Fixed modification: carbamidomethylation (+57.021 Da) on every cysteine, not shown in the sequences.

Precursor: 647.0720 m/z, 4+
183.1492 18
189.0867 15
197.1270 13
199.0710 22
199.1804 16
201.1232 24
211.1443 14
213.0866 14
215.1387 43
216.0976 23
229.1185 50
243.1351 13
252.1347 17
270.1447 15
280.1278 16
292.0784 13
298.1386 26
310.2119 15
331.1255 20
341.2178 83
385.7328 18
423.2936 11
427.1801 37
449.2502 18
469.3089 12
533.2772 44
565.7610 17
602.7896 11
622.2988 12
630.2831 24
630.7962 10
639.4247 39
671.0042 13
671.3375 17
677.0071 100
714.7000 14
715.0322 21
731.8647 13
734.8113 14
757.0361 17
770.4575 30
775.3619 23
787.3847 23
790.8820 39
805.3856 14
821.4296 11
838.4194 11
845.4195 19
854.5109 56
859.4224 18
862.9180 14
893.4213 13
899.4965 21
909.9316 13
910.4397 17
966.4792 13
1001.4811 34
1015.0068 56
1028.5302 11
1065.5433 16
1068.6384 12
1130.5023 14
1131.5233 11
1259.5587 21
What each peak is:
- 1130.50: y11+
- 565.76: y11++
- 216.10: b2+
- 331.13: b3+
- 622.30: b11++
- 845.42: b15++
- 757.04: b20+++
- 199.07: b2-NH3+
Peptide: SQDPDKLSKEDVLSFIQSHNPGGS
Posterior probability: 90%
Runners-up: none close
Mods: none | Precursor error: +7.1 ppm | Cleavages seen: 6 of 23 | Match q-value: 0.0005 | Protein's organism: Cricetulus griseus | Precursor neutral mass: 2584.259 Da
Probable co-eluting peptide: ESVELPLTHPEYYEEMGIKPPK (4+), giving y3+ 341.22, y4+ 469.31, y7+ 770.46, y8+ 899.50

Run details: Sampled organism(s): Cricetulus griseus. The sample: strain: CHO-K1 (monoclonal antibody producing); material: cells; medium: SFM-II; treatment: 37 °C (no shift). Digest: trypsin. The peptide ions were fragmented by HCD; the mass spectrometer was Orbitrap Eclipse.